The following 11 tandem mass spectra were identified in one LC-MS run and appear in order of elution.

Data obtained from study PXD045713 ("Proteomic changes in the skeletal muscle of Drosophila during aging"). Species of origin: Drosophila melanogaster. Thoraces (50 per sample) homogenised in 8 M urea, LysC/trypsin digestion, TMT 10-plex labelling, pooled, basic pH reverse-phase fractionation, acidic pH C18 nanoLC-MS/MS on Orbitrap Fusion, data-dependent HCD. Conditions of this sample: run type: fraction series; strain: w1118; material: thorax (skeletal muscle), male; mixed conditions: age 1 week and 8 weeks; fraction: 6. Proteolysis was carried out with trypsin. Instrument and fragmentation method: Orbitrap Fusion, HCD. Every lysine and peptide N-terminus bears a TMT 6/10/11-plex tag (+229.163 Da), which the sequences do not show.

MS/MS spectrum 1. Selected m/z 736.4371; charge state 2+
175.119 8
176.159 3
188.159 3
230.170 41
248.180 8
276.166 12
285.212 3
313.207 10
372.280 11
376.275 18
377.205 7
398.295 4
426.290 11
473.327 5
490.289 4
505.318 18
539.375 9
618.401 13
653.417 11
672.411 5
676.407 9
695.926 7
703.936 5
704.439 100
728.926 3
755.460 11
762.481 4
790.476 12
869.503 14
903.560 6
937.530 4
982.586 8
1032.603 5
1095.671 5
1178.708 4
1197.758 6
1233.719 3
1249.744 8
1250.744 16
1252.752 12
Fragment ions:
| m/z | ion |
|---|---|
| 230.170 | tag ion |
| 376.275 | y1 |
| 377.205 | b1 |
| 426.290 | b2-CH4SO |
| 490.289 | b2 |
| 505.318 | y2 |
| 539.375 | b3-CH4SO |
| 618.401 | y3 |
| 653.417 | b4-CH4SO |
| 704.439 | parent-CH4SO²⁺ |
| 755.460 | y4 |
| 790.476 | b5-CH4SO |
| 869.503 | y5 |
| 903.560 | b6-CH4SO |
| 982.586 | y6 |
| 1032.603 | b7-CH4SO |
| 1095.671 | y7 |
What it could be:
  M[Oxidation]IINHIEK (0.99)
Backbone bonds with an ion: 7 of 7

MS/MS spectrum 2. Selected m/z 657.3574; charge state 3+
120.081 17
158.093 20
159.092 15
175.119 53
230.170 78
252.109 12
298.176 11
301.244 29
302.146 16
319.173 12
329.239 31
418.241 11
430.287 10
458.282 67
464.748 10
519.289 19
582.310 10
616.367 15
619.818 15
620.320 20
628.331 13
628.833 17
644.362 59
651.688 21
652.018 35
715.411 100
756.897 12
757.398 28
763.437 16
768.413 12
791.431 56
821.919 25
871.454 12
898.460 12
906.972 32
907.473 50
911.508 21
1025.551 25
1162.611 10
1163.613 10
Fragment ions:
| m/z | ion |
|---|---|
| 120.081 | imm. F |
| 158.093 | y1-NH3 |
| 159.092 | imm. W |
| 175.119 | y1 |
| 230.170 | tag ion |
| 252.109 | internal-HN |
| 298.176 | internal-PVT |
| 301.244 | a1 |
| 302.146 | y3-NH3 |
| 319.173 | y3 |
| 329.239 | b1 |
| 418.241 | y4 |
| 430.287 | a2 |
| 458.282 | b2 |
| 464.748 | b5²⁺ |
| 519.289 | y5 |
| 616.367 | a3 |
| 619.818 | b8-NH3²⁺ |
| 620.320 | b8-NH3²⁺ 13C |
| 628.331 | b8²⁺ |
| 628.833 | b8²⁺ 13C |
| 644.362 | b3 |
| 651.688 | parent-NH3³⁺ |
| 652.018 | parent-NH3³⁺ 13C |
| 715.411 | y7 |
| 756.897 | y13²⁺ |
| 763.437 | a4 |
| 791.431 | b4 |
| 911.508 | y9-NH3 |
| 1025.551 | y10-NH3 |
| 1162.611 | y11-NH3 |
| 1163.613 | y11-NH3 13C |
What it could be:
  VEWFHNGRPVTVGSR (0.99)
Backbone bonds with an ion: 10 of 14

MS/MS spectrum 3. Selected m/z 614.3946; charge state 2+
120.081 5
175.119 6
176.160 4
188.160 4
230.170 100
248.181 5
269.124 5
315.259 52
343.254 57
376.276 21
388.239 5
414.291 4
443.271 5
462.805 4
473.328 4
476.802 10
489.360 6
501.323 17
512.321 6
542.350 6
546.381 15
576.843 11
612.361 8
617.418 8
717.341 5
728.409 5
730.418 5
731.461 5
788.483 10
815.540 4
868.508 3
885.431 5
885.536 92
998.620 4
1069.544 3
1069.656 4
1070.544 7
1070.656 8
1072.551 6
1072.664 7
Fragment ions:
| m/z | ion |
|---|---|
| 230.170 | tag ion |
| 269.124 | internal-PGN |
| 315.259 | a1 |
| 343.254 | b1 |
| 376.276 | y1 |
| 443.271 | y7²⁺ |
| 489.360 | y2 |
| 546.381 | y3 |
| 617.418 | y4 |
| 731.461 | y5 |
| 788.483 | y6 |
| 868.508 | y7-NH3 |
| 885.536 | y7 |
What it could be:
  IPGNAGLK (0.99)
Backbone bonds with an ion: 7 of 7

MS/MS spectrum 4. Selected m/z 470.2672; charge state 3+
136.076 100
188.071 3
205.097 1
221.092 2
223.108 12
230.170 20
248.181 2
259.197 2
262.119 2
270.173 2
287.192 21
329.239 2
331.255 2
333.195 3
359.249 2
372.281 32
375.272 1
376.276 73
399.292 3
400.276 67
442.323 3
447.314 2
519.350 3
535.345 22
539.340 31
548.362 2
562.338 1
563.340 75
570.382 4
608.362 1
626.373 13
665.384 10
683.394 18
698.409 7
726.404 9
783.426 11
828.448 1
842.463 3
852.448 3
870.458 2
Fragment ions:
| m/z | ion |
|---|---|
| 136.076 | imm. Y |
| 221.092 | internal-YG |
| 230.170 | tag ion |
| 259.197 | a1 |
| 270.173 | y2²⁺ |
| 287.192 | b1 |
| 333.195 | y4-H2O²⁺ |
| 359.249 | y1-NH3 |
| 372.281 | a2 |
| 376.276 | y1 |
| 400.276 | b2 |
| 535.345 | a3 |
| 539.340 | y2 |
| 563.340 | b3 |
| 608.362 | y3-H2O |
| 626.373 | y3 |
| 665.384 | y4-H2O |
| 683.394 | y4 |
| 698.409 | a4 |
| 726.404 | b4 |
| 783.426 | b5 |
| 828.448 | y5-H2O |
| 842.463 | a6 |
| 852.448 | b6-H2O |
| 870.458 | b6 |
What it could be:
  GIYYGSYK (0.99)
Backbone bonds with an ion: 7 of 7

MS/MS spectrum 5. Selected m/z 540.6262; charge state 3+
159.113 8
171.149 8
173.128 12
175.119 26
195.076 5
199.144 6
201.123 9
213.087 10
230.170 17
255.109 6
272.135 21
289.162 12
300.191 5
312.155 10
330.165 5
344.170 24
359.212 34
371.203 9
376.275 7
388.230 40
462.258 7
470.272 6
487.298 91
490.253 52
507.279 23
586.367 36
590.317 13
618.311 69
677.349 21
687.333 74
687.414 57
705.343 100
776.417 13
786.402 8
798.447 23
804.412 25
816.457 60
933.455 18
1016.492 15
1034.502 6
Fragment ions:
| m/z | ion |
|---|---|
| 171.149 | internal-VV-CO |
| 173.128 | internal-TV-CO |
| 175.119 | y1 |
| 199.144 | internal-VV |
| 201.123 | internal-TV |
| 230.170 | tag ion |
| 272.135 | y2-NH3 |
| 289.162 | y2 |
| 300.191 | internal-TVV |
| 312.155 | internal-VET-H2O |
| 330.165 | internal-VET |
| 359.212 | b1 |
| 371.203 | y3-NH3 |
| 388.230 | y3 |
| 462.258 | a2 |
| 470.272 | y4-NH3 |
| 487.298 | y4 |
| 490.253 | b2 |
| 586.367 | y5 |
| 590.317 | a3 |
| 618.311 | b3 |
| 677.349 | a4 |
| 687.333 | b4-H2O |
| 687.414 | y6 |
| 705.343 | b4 |
| 776.417 | a5 |
| 786.402 | b5-H2O |
| 798.447 | y7-H2O |
| 804.412 | b5 |
| 816.457 | y7 |
| 933.455 | b6 |
| 1016.492 | b7-H2O |
| 1034.502 | b7 |
What it could be:
  EMQSVETVVVNR (0.99)
Backbone bonds with an ion: 11 of 11

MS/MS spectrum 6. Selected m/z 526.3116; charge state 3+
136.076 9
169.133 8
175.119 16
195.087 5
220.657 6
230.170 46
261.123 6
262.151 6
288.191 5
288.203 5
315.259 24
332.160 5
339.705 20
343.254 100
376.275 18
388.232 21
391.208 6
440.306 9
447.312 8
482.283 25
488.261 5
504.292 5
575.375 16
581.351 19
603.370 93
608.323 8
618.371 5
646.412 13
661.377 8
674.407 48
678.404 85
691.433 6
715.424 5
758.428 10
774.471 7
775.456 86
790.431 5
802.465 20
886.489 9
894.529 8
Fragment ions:
| m/z | ion |
|---|---|
| 136.076 | imm. Y |
| 175.119 | y1 |
| 195.087 | internal-GH |
| 230.170 | tag ion |
| 261.123 | internal-PY |
| 288.203 | y2 |
| 315.259 | a1 |
| 332.160 | internal-PYA |
| 339.705 | y6²⁺ |
| 343.254 | b1 |
| 388.232 | y7²⁺ |
| 391.208 | internal-PVGH |
| 440.306 | b2 |
| 482.283 | y4 |
| 488.261 | internal-PPVGH |
| 504.292 | internal-PVGHL |
| 575.375 | a3 |
| 581.351 | y5 |
| 603.370 | b3 |
| 646.412 | a4 |
| 661.377 | y6-NH3 |
| 674.407 | b4 |
| 678.404 | y6 |
| 758.428 | y7-NH3 |
| 774.471 | a5 |
| 775.456 | y7 |
| 802.465 | b5 |
| 886.489 | y8-NH3 |
What it could be:
  IPYAQPPVGHLR (0.99)
Backbone bonds with an ion: 10 of 11

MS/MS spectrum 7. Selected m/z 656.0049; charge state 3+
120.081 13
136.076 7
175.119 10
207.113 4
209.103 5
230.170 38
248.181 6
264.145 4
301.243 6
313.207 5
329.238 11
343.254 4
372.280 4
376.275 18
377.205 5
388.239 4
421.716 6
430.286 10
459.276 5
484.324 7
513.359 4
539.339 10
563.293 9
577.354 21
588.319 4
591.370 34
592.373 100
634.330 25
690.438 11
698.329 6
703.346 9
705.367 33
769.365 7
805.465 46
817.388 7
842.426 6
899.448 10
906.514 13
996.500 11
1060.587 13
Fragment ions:
| m/z | ion |
|---|---|
| 120.081 | imm. F |
| 175.119 | y1 |
| 230.170 | tag ion |
| 301.243 | a1 |
| 329.238 | b1 |
| 430.286 | b2 |
| 563.293 | y5-CH4SO |
| 577.354 | b3 |
| 634.330 | y6-CH4SO |
| 690.438 | b4 |
| 698.329 | y6 |
| 705.367 | y7-CH4SO |
| 769.365 | y7 |
| 805.465 | b5 |
| 842.426 | y8-CH4SO |
| 899.448 | y9-CH4SO |
| 906.514 | b6 |
| 996.500 | y10-CH4SO |
| 1060.587 | b8 |
What it could be:
  VTFLDTPGHAAFSAM[Oxidation]R (0.99)
Backbone bonds with an ion: 10 of 15

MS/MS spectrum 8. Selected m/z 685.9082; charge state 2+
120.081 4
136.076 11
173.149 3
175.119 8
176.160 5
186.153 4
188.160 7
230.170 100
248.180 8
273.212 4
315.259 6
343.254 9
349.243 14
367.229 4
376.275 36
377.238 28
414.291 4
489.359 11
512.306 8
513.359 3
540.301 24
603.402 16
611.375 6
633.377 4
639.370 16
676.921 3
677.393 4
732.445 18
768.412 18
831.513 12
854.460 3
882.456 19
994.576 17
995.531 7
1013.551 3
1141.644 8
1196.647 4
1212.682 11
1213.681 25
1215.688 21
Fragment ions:
| m/z | ion |
|---|---|
| 120.081 | imm. F |
| 136.076 | imm. Y |
| 230.170 | tag ion |
| 349.243 | a1 |
| 376.275 | y1 |
| 377.238 | b1 |
| 489.359 | y2 |
| 512.306 | a2 |
| 540.301 | b2 |
| 603.402 | y3 |
| 611.375 | a3 |
| 639.370 | b3 |
| 677.393 | parent-NH3²⁺ |
| 732.445 | y4 |
| 768.412 | b4 |
| 831.513 | y5 |
| 854.460 | a5 |
| 882.456 | b5 |
| 994.576 | y6 |
| 995.531 | b6 |
What it could be:
  FYVENLK (0.99)
Backbone bonds with an ion: 6 of 6

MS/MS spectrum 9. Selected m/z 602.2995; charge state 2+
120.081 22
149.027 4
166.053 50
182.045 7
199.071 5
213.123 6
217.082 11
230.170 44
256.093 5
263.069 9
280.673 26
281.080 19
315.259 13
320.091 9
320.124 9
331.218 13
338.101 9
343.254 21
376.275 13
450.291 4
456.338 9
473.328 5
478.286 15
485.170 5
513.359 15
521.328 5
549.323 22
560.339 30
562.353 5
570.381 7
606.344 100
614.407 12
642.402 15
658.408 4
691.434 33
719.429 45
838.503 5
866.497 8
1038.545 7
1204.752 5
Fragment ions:
| m/z | ion |
|---|---|
| 120.081 | imm. F |
| 166.053 | y1 |
| 217.082 | y2-CH4SO |
| 230.170 | tag ion |
| 263.069 | y2-H2O |
| 281.080 | y2 |
| 320.091 | y3-H2O |
| 320.124 | internal-FGD |
| 331.218 | b1 |
| 338.101 | y3 |
| 450.291 | a2 |
| 478.286 | b2 |
| 485.170 | y4 |
| 521.328 | a3 |
| 549.323 | b3 |
| 606.344 | b4 |
| 691.434 | a5 |
| 719.429 | b5 |
| 838.503 | a6 |
| 866.497 | b6 |
| 1038.545 | b8 |
What it could be:
  TFAGIFGDM[Oxidation] (0.99)
Backbone bonds with an ion: 8 of 8

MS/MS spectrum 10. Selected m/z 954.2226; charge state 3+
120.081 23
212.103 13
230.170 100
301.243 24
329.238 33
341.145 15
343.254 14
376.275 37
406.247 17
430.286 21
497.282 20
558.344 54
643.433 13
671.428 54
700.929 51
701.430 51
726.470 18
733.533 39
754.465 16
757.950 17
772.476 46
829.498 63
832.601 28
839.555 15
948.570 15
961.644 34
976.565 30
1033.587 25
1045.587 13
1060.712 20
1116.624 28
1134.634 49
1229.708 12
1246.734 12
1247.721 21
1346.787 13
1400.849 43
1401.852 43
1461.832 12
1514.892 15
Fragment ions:
| m/z | ion |
|---|---|
| 120.081 | imm. F |
| 212.103 | internal-NP |
| 230.170 | tag ion |
| 301.243 | a1 |
| 329.238 | b1 |
| 341.145 | internal-PNE |
| 376.275 | y1 |
| 430.286 | b2 |
| 558.344 | b3 |
| 643.433 | a4 |
| 671.428 | b4 |
| 700.929 | y8²⁺ |
| 701.430 | y8²⁺ 13C |
| 733.533 | y2 |
| 754.465 | b5-H2O |
| 757.950 | y9²⁺ |
| 772.476 | b5 |
| 829.498 | b6 |
| 832.601 | y3 |
| 948.570 | a7 |
| 961.644 | y4 |
| 976.565 | b7 |
| 1033.587 | b8 |
| 1060.712 | y5 |
| 1116.624 | b9-H2O |
| 1134.634 | b9 |
| 1229.708 | b10-H2O |
| 1247.721 | b10 |
| 1346.787 | b11 |
| 1400.849 | y8 |
| 1401.852 | y8 13C |
| 1514.892 | y9 |
What it could be:
  VTQLTGFGTIVNPNEVEVKK (0.90)
Backbone bonds with an ion: 17 of 19

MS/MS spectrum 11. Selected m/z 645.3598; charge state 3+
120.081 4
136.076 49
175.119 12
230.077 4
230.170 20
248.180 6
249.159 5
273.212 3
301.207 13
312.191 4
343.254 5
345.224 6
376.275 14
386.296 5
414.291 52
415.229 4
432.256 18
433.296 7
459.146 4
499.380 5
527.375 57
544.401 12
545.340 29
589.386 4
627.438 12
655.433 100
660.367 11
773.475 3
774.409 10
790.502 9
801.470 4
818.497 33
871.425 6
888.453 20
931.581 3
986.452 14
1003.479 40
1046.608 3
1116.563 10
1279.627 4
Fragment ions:
| m/z | ion |
|---|---|
| 136.076 | imm. Y |
| 175.119 | y1 |
| 230.077 | internal-DN |
| 230.170 | tag ion |
| 273.212 | a1 |
| 301.207 | b1 |
| 345.224 | y3 |
| 386.296 | a2 |
| 414.291 | b2 |
| 415.229 | y4-NH3 |
| 432.256 | y4 |
| 459.146 | internal-DNND |
| 499.380 | a3 |
| 527.375 | b3 |
| 545.340 | y5 |
| 627.438 | a4 |
| 655.433 | b4 |
| 660.367 | y6 |
| 774.409 | y7 |
| 790.502 | a5 |
| 801.470 | b5-NH3 |
| 818.497 | b5 |
| 871.425 | y8-NH3 |
| 888.453 | y8 |
| 931.581 | b6 |
| 986.452 | y9-NH3 |
| 1003.479 | y9 |
| 1046.608 | b7 |
| 1116.563 | y10 |
| 1279.627 | y11 |
What it could be:
  ALLQYIDNNDISGLR (0.90)
Backbone bonds with an ion: 13 of 14